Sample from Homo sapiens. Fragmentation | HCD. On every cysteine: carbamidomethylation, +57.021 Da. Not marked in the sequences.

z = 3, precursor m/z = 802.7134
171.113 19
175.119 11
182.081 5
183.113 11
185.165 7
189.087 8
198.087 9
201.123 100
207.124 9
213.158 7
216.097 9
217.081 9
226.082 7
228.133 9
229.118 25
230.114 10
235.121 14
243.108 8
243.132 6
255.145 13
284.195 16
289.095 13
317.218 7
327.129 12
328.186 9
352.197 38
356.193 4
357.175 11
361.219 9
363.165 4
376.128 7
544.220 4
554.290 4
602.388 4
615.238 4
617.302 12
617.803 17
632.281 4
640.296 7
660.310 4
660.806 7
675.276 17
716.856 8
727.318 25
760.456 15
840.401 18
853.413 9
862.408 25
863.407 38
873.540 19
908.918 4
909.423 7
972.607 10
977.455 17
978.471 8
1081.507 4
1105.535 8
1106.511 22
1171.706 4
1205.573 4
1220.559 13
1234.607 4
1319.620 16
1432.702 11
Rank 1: DIQNTQCLLNVEHLSAGCPHV isolated at M+1 (high)
Modifications: only the fixed ones; Molecular formula: C100H161N31O34S2; Calculated monoisotopic mass: 2404.1264 Da; Bond coverage: 13 of 20; Protein: Staphylococcal nuclease domain-containing protein 1 (SND1, Q7KZF4); Location: 820-840
Fragment assignments: 198.087 (int NT-H2O), 201.123 (a2), 207.124 (int PH-CO), 216.097 (int NT), 228.133 (int LN), 229.118 (b2), 230.114 (int TQ), 235.121 (int PH), 243.108 (int QN), 255.145 (y2), 289.095 (int QC), 352.197 (y3), 356.193 (int IQN), 357.175 (b3), 376.128 (int SAGC), 640.296 (y6), 660.310 (y12^2+), 660.806 (y12^2+ isotope), 716.856 (y13^2+), 727.318 (y7), 840.401 (y8), 853.413 (y15^2+), 908.918 (y16-NH3^2+), 909.423 (y16-NH3^2+ isotope), 977.455 (y9), 1106.511 (y10), 1205.573 (y11), 1319.620 (y12), 1432.702 (y13)